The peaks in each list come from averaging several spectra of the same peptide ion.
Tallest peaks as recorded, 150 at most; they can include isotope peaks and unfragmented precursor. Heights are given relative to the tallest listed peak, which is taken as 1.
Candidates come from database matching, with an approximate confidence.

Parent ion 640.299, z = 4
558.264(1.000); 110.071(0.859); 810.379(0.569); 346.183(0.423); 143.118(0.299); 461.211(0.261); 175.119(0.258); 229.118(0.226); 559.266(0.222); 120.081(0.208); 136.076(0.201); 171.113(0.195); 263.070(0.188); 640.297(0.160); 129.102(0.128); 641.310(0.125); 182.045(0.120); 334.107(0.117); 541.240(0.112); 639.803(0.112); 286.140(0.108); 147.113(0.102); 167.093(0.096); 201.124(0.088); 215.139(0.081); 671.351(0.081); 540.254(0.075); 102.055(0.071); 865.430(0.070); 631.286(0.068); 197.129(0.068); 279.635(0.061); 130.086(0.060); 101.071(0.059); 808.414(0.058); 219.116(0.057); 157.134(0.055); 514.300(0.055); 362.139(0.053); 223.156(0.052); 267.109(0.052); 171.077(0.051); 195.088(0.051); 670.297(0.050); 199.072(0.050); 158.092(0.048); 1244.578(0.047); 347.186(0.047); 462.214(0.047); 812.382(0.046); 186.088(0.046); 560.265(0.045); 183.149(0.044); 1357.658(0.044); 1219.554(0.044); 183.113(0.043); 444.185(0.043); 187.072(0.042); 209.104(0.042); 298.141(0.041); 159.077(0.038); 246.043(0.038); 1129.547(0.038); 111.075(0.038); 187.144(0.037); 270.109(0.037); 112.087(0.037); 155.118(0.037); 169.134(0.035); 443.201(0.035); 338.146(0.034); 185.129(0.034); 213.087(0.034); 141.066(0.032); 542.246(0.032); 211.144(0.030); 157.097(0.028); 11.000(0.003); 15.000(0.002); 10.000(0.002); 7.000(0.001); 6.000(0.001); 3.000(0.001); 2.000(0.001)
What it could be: {"VADM(+15.99)VANFAHEIDTYGHIPN(+0.98)GNR": "95%"}
Mods: oxidation on M4 and deamidation on N20
Formula: C110H164N32O37S
Theoretical neutral mass: 2557.1656 Da
Intensity explained: 74%
Source protein: Periplasmic trehalase (treA, P13482)
Location: 177-199
Order not shown by the fragments: V1-A2, M4-A9, H10-E11, T14-Y15, G21-N22
Peak assignments:
imm. E 102.055
imm. H 110.071
imm. H M+1 111.075
imm. R-17 112.087
imm. F 120.081
imm. Y 136.076
a2 143.118
y1-17 158.092
int AD-28 159.077
int GH-28 167.093
b2 171.113
y1 175.119
int IP-28 183.149
int AN 186.088
int AD 187.072
int GH 195.088
int ID-28 201.124
int AH 209.104
int IP 211.144
int PN(+0.98) 213.087
int FA 219.116
int ID 229.118
int DM(+15.99) 263.070
int HE 267.109
int PN(+0.98)G 270.109
y5^2 279.635
b3 286.140
int ADM(+15.99) 334.107
int AHE 338.146
y3 346.183
y3 M+1 347.186
int DM(+15.99)V 362.139
y4-18 443.201
y4-17 444.185
y4 461.211
y4 M+1 462.214
y5-17 541.240
y5-17 M+1 542.246
y5 558.264
y5 M+1 559.266
y5 M+2 560.265
prec^4 640.297
y6 671.351
y7 808.414
y14^2 812.382
y8 865.430
y10 1129.547
y11 1244.578
y12 1357.658

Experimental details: The sample analysed here came from Escherichia coli. Fragmentation | HCD.